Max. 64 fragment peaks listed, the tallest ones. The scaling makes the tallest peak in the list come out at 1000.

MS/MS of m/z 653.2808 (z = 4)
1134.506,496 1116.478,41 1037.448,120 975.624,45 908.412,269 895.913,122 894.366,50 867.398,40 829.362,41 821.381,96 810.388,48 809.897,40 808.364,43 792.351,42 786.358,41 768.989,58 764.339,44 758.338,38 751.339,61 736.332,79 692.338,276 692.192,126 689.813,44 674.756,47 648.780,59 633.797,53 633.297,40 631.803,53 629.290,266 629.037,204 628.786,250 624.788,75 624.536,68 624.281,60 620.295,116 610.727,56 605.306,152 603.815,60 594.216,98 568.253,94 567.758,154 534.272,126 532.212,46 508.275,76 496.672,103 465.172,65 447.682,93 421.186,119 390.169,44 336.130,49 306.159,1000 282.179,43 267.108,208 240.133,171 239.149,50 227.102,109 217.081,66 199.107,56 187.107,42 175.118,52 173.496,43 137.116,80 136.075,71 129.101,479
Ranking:
1. HES(ph)EEKGDVEQKPESESALDMR [99%]
Modifications: phosphorylation on S3 | Formula: C102H165N30O46PS | Mass error: -0.4 ppm | Cleavages seen: 17 of 21 | Measured neutral mass: 2609.094 Da
What each peak is: 175.118: y1, 199.107: internal PE-CO, 217.081: internal ES, 227.102: internal PE, 267.108: b2, 306.159: y2, 336.130: b3-H3PO4, 390.169: b7-H3PO4^2, 421.186: y3, 447.682: b8-H3PO4^2, 465.172: b4-H3PO4, 496.672: b8^2, 534.272: y4, 567.758: y10^2, 568.253: y10^2 isotope, 594.216: b5-H3PO4, 605.306: y5, 610.727: b10^2, 628.786: p-H3PO4^4, 629.037: p-H3PO4^4 isotope, 629.290: p-H3PO4^4 2nd isotope, 631.803: y11^2, 648.780: p-H2O^4, 674.756: b11^2, 689.813: b12-H3PO4^2, 692.192: b5, 692.338: y6, 768.989: b20^3, 809.897: y14^2, 810.388: y14^2 isotope, 821.381: y7, 867.398: y15^2, 895.913: y16^2, 908.412: y8, 1037.448: y9, 1134.506: y10

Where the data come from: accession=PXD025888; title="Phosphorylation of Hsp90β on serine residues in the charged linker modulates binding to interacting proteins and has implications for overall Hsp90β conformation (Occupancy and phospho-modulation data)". The sample originates from Homo sapiens. The measurements were made on Orbitrap Fusion.